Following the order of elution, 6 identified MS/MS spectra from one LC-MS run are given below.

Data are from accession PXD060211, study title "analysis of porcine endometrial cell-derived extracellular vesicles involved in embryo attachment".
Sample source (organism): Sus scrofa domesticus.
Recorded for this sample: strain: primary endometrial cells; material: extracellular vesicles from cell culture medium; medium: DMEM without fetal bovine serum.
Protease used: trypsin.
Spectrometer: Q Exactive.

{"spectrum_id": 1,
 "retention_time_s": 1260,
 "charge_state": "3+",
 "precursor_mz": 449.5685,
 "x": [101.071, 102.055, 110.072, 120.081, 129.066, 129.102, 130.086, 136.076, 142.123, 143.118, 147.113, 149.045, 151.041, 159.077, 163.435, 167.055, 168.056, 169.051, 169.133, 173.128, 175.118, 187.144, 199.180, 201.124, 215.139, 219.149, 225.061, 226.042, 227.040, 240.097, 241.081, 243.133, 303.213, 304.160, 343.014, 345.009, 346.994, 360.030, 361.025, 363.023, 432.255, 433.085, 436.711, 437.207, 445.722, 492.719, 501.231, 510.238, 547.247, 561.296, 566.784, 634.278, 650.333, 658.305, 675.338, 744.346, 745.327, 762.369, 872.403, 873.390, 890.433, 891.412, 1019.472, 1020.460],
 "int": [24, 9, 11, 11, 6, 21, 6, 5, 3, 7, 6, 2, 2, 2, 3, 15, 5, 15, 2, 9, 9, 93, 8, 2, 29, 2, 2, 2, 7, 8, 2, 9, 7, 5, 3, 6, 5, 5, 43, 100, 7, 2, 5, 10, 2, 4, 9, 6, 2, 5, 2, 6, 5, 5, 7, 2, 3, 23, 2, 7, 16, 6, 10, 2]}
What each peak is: 147.113 (y1 +K); 303.213 (y2 +R); 432.255 (y3 +E); 561.296 (y4 +E); 675.338 (y5 +N); 762.369 (y6 +S); 890.433 (y7 +Q); 445.722 (y7 2+); 1019.472 (y8 +E); 510.238 (y8 2+); 566.784 (y9 2+ +I); 215.139 (b2 +TL); 129.102 (y1-H2O); 130.086 (y1-NH3); 658.305 (y5-NH3); 873.390 (y7-NH3); 436.711 (y7-H2O 2+); 437.207 (y7-NH3 2+); 501.231 (y8-H2O 2+); 187.144 (a2); 101.071 (immonium Q); 102.055 (immonium E)
First choice: TLIEQSNEERK, 99%
Molecular formula: C55H95N17O22; Precursor neutral mass: 1345.684 Da

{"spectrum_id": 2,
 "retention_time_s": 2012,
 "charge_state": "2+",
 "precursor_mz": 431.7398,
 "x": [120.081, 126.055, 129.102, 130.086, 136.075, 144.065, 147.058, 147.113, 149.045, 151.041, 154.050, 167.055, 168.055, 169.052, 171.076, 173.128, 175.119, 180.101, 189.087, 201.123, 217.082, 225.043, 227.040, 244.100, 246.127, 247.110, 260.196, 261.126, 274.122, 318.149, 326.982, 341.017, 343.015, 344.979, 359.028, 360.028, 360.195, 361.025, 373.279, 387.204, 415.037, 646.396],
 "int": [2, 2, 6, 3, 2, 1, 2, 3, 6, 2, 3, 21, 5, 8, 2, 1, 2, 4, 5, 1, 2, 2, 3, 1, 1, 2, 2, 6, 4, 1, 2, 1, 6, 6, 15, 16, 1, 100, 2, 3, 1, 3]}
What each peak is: 147.113 (y1 +K); 260.196 (y2 +L); 373.279 (y3 +L); 646.396 (y5 +C[+71.0371]V); 217.082 (b2 +SE); 129.102 (y1-H2O); 130.086 (y1-NH3); 189.087 (a2)
First choice: SEC[+71.0371]VLLK, 90%
Precursor neutral mass: 861.465 Da

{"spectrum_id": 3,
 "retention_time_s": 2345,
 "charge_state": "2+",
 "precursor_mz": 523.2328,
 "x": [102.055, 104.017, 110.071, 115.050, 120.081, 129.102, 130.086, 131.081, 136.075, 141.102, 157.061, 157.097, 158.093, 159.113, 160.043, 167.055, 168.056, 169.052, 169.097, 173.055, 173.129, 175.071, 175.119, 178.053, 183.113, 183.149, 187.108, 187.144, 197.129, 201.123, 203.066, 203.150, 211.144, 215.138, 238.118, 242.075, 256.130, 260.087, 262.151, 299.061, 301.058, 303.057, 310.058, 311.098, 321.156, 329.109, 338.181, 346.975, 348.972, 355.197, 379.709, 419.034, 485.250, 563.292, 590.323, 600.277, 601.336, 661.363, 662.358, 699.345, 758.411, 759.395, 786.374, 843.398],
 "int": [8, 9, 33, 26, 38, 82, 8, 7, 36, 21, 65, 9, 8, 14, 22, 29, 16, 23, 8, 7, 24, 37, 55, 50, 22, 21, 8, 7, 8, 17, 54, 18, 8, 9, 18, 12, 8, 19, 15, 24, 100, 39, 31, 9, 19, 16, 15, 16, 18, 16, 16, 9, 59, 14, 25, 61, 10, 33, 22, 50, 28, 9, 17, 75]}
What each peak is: 175.119 (y1 +R); 338.181 (y2 +Y); 485.250 (y3 +F); 600.277 (y4 +D); 699.345 (y5 +V); 786.374 (y6 +S); 843.398 (y7 +G); 203.066 (b2 +SD); 260.087 (b3 +G); 158.093 (y1-NH3); 321.156 (y2-NH3); 242.075 (b3-H2O); 329.109 (b4-H2O); 175.071 (a2); 120.081 (immonium F); 136.075 (immonium Y)
First choice: SDGSVDFYR, 99%
Molecular formula: C45H64N12O17; Precursor neutral mass: 1044.451 Da

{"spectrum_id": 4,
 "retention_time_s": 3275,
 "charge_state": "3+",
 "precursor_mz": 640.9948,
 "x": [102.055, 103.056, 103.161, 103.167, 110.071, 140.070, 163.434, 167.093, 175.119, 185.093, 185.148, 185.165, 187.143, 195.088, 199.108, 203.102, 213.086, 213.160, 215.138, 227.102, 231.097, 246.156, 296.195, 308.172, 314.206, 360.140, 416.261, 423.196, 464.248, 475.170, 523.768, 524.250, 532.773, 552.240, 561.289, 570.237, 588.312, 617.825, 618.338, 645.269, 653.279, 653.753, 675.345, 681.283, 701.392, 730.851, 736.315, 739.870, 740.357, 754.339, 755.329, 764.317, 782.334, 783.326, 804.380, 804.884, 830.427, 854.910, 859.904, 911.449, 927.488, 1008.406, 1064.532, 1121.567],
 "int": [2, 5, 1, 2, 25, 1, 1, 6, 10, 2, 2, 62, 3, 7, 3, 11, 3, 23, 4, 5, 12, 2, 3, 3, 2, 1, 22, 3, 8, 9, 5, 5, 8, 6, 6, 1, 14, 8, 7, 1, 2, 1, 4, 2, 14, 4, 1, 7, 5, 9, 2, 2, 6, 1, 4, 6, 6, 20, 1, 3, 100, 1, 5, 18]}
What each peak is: 175.119 (y1 +R); 246.156 (y2 +A); 416.261 (y4 +AV); 588.312 (y6 +GD); 701.392 (y7 +I); 830.427 (y8 +E); 927.488 (y9 +P); 464.248 (y9 2+); 1064.532 (y10 +H); 532.773 (y10 2+); 1121.567 (y11 +G); 561.289 (y11 2+); 617.825 (y12 2+ +I); 675.345 (y13 2+ +D); 739.870 (y14 2+ +E); 804.380 (y15 2+ +E); 854.910 (y16 2+ +T); 911.449 (y17 2+ +L); 213.160 (b2 +VL); 314.206 (b3 +T); 523.768 (y10-H2O 2+); 730.851 (y14-H2O 2+); 296.195 (b3-H2O); 185.165 (a2); 167.093 (int. GH-CO); 187.143 (int. LT-CO); 195.088 (int. GH); 199.108 (int. PE-CO); 203.102 (int. TE-CO); 213.086 (int. TE-H2O); 215.138 (int. LT); 227.102 (int. PE); 231.097 (int. TE); 308.172 (int. IGH); 360.140 (int. TEE); 423.196 (int. DIGH); 475.170 (int. TEED); 102.055 (immonium E); 110.071 (immonium H); 804.884 (y15 2+ isotope)
First choice: VLTEEDIGHPEIGDAVAR, 99%
Molecular formula: C82H133N23O30; Source protein: Farnesyl pyrophosphate synthase (A0A480M7E5); Precursor neutral mass: 1919.963 Da

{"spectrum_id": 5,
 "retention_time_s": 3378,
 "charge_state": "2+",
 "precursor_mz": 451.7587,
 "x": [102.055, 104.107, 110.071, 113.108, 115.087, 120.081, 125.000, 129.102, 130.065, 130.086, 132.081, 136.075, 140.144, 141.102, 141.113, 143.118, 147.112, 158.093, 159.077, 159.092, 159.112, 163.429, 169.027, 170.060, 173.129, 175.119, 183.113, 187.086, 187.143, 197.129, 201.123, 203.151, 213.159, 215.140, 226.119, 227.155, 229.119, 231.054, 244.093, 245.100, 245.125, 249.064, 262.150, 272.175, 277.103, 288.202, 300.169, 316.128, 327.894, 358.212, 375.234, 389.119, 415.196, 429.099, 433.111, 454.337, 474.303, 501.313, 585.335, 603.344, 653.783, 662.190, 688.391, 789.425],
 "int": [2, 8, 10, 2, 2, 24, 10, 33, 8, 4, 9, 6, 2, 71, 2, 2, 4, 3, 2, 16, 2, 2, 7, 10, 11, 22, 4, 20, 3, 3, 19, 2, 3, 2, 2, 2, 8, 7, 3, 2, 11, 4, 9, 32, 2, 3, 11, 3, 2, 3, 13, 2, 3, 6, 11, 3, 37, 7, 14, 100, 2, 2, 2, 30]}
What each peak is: 175.119 (y1 +R); 262.150 (y2 +S); 375.234 (y3 +I); 474.303 (y4 +V); 603.344 (y5 +E); 789.425 (y6 +W); 300.169 (b2 +LW); 158.093 (y1-NH3); 245.125 (y2-NH3); 358.212 (y3-NH3); 585.335 (y5-H2O); 272.175 (a2); 173.129 (int. IS-CO); 183.113 (int. IS-H2O); 201.123 (int. IS); 213.159 (int. VI); 229.119 (int. EV); 316.128 (int. WE); 415.196 (int. WEV); 102.055 (immonium E); 159.092 (immonium W)
First choice: LWEVISR, 99%
Molecular formula: C42H67N11O11; Precursor neutral mass: 901.503 Da

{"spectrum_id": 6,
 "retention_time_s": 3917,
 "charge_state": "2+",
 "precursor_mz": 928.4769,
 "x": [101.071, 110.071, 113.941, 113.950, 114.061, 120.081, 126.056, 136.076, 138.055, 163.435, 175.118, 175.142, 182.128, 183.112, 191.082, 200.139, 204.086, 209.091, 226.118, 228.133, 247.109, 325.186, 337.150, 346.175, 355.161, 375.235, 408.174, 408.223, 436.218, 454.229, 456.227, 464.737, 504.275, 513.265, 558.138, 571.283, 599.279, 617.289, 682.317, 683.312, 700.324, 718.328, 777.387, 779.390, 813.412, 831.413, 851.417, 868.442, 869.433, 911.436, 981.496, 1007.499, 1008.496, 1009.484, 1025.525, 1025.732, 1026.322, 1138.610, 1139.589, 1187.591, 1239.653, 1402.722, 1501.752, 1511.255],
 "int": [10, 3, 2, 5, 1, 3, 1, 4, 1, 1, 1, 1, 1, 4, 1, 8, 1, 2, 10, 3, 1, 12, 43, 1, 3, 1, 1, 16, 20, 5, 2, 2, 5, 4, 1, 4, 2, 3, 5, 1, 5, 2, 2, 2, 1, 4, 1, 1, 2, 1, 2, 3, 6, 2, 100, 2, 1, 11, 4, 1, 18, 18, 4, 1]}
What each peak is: 175.118 (y1 +R); 375.235 (y3 +LS); 504.275 (y4 +E); 464.737 (y8 2+); 513.265 (y9 2+ +P); 1138.610 (y10 +L); 1239.653 (y11 +T); 1402.722 (y12 +Y); 355.161 (b3 +EPQ); 454.229 (b4 +V); 617.289 (b5 +Y); 718.328 (b6 +T); 831.413 (b7 +L); 1025.525 (b9 +PP); 456.227 (y8-NH3 2+); 1007.499 (y9-H2O); 209.091 (b2-H2O); 337.150 (b3-H2O); 436.218 (b4-H2O); 599.279 (b5-H2O); 700.324 (b6-H2O); 813.412 (b7-H2O); 911.436 (b8-NH3); 1008.496 (b9-NH3); 200.139 (int. QV-CO); 226.118 (int. PQ); 228.133 (int. QV); 325.186 (int. PQV); 101.071 (immonium Q); 136.076 (immonium Y)
First choice: EPQVYTLPPPTEELSR, 99%
Molecular formula: C83H130N20O28; Precursor neutral mass: 1854.939 Da